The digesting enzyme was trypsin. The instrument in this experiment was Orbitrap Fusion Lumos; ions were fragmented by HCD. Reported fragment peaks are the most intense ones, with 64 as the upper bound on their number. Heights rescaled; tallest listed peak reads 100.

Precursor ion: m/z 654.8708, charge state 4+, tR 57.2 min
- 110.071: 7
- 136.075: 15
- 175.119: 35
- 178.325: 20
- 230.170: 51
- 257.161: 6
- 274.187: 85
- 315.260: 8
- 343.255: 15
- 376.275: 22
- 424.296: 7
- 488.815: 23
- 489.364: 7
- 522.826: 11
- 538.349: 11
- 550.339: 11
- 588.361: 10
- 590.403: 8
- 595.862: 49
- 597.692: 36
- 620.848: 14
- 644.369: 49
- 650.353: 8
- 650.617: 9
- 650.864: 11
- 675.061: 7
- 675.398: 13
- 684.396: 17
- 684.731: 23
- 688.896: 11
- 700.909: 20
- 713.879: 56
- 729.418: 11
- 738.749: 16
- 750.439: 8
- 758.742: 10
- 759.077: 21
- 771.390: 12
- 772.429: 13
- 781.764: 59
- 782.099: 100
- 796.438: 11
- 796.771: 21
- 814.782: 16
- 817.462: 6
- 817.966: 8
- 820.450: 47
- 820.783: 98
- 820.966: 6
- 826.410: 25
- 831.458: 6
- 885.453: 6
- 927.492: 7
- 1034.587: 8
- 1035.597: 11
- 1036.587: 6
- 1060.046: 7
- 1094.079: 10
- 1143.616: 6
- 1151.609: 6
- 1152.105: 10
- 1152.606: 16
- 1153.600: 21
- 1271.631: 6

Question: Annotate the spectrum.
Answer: imm(Y) at 136.075, y1 at 175.119, whole tag at 230.170, y2-NH3 at 257.161, y2 at 274.187, a1 at 315.260, b1 at 343.255, b3^2 at 424.296, b4^2 at 488.815, b5^2 at 538.349, b6^2 at 595.862, b10^3 at 597.692, y8^2 at 620.848, precursor-NH3^4 at 650.617, precursor-NH3^4 13C at 650.864, internal-GK(+229.16)PY at 675.398, b12^3 at 684.396, b12^3 13C at 684.731, b8^2 at 688.896, y10^2 at 713.879, b13^3 at 738.749, y15^3 at 758.742, y15^3 13C at 759.077, y11^2 at 771.390, b14^3 at 781.764, b14^3 13C at 782.099, b15^3 at 814.782, y6 at 826.410, y13^2 at 885.453

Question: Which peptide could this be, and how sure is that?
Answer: (+229.16)-LFK(+229.16)EVDGEGK(+229.16)PYYEVR
ID confidence: very strong, 99%

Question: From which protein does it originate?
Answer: Dipeptidyl peptidase 3 (DPP3, Q9NY33), residues 200 to 215.